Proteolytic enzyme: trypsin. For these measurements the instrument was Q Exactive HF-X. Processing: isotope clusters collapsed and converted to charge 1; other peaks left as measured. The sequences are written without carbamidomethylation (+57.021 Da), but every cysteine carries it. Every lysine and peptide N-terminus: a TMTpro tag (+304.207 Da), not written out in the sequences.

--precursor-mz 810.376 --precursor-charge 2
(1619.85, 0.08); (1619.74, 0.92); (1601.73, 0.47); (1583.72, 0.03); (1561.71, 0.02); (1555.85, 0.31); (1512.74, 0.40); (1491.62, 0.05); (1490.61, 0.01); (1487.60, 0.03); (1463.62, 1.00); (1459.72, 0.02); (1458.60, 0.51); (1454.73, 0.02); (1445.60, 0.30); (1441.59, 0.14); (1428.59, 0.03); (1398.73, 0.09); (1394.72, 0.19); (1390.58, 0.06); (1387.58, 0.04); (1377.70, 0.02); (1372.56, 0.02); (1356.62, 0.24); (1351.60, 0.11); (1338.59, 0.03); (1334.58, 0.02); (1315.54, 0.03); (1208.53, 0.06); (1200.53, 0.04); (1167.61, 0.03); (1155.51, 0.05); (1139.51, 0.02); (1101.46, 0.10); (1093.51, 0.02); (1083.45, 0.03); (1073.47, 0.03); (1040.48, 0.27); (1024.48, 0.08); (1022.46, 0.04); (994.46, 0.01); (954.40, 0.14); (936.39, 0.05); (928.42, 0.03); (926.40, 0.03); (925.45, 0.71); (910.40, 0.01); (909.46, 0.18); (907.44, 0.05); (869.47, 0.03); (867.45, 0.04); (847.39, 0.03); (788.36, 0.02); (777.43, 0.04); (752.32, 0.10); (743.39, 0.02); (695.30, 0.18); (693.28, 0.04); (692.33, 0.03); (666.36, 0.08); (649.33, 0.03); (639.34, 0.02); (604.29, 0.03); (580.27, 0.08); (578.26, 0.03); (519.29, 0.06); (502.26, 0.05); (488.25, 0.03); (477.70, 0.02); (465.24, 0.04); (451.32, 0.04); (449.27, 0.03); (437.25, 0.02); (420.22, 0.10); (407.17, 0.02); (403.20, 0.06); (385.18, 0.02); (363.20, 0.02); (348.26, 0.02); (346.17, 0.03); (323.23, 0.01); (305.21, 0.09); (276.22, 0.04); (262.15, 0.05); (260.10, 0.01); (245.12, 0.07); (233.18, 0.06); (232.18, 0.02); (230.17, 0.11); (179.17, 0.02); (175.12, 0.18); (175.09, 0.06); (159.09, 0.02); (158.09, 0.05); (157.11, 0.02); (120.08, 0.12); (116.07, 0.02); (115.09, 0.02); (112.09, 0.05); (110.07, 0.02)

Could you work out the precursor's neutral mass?
It is 1618.737 Da, since (m/z − 1.00728) × 2 gives that value.

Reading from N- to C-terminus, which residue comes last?
The residue is arginine (R).

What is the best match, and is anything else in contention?
CDDGW(ox)FVGTSR (90%)

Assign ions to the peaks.
112.09 = R-NH3 immonium, 120.08 = F immonium, 157.11 = y1-H2O, 158.09 = y1-NH3, 159.09 = W immonium, 175.12 = y1, 245.12 = y2-NH3, 262.15 = y2, 305.21 = cleaved tag, 346.17 = y3-NH3, 363.20 = y3, 403.20 = y4-NH3, 407.17 = internal-GW(ox)F, 420.22 = y4, 437.25 = a1, 465.24 = b1, 502.26 = y5-NH3, 519.29 = y5, 578.26 = y10++, 580.27 = b2, 649.33 = y6-NH3, 666.36 = y6, 695.30 = b3, 752.32 = b4, 907.44 = y8-H2O, 925.45 = y8, 926.40 = a5, 936.39 = b5-H2O, 954.40 = b5, 1022.46 = y9-H2O, 1040.48 = y9, 1073.47 = a6, 1083.45 = b6-H2O, 1101.46 = b6, 1155.51 = y10, 1200.53 = b7, 1619.74 = prec

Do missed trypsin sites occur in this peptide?
No.

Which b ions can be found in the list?
b1, b2, b3, b4, b5, b6 and b7.